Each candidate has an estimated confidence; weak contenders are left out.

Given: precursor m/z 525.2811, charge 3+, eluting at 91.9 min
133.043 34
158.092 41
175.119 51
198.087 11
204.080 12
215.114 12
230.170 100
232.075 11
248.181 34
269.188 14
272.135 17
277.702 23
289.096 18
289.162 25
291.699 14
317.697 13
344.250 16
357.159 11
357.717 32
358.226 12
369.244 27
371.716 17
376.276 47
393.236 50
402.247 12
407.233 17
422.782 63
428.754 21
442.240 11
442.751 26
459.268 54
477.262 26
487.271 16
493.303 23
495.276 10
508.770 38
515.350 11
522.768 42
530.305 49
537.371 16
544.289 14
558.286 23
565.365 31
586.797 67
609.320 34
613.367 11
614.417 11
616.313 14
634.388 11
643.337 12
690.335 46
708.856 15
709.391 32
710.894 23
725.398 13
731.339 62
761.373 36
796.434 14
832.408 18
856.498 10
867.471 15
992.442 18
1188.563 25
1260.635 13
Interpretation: [TMT6plex]-RPVC[Carbamidomethyl]AAC[Carbamidomethyl]AGLGGR (99%)
Modifications: a TMT 6/10/11-plex tag on the N-terminus, carbamidomethylation on C4 and carbamidomethylation on C7
Formula: C61[13C]4H113N22[15N]O18S2
Calculated mass: 1572.8180 Da
Error: +2.2 ppm
Intensity explained: 54%
Backbone bonds with an ion: 10 of 12
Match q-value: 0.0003
Protein: B box and SPRY domain-containing protein (BSPRY, Q5W0U4)
Measured neutral mass: 1572.821 Da
Residues whose order the peaks leave open: P2-V3
Assigned peaks: imm(C(cam)) = 133.04; y(1)-NH3 = 158.09; y(1) = 175.12; internal-C[Carbamidomethyl]A-CO = 204.08; y(2)-NH3 = 215.11; whole tag = 230.17; internal-C[Carbamidomethyl]A = 232.08; y(3)-NH3 = 272.14; internal-C[Carbamidomethyl]AG = 289.10; y(3) = 289.16; b(3)²⁺ = 291.70; internal-PVC[Carbamidomethyl] = 357.16; b(4)²⁺ = 371.72; y(4) = 402.25; b(5)²⁺ = 407.23; y(5)-NH3 = 442.24; b(6)²⁺ = 442.75; y(5) = 459.27; b(7)²⁺ = 522.77; y(6) = 530.31; b(8)²⁺ = 558.29; b(3)-NH3 = 565.37; b(9)²⁺ = 586.80; b(10)²⁺ = 643.34; y(7) = 690.34; b(4)-NH3 = 725.40; y(8) = 761.37; b(5)-NH3 = 796.43; y(9) = 832.41; b(6)-NH3 = 867.47; y(10) = 992.44; y(12) = 1188.56

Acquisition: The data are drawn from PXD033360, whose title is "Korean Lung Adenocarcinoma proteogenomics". Sample organism: Homo sapiens. Experimental condition: material: lung tissue; clinical group: never-smoker lung adenocarcinoma without EGFR or ALK alteration; extract: tryptic peptides, high-pH reversed-phase fraction, global proteome; fraction: 18. Proteolysis: trypsin. Peptides were fragmented with HCD and the spectra were recorded on Q Exactive.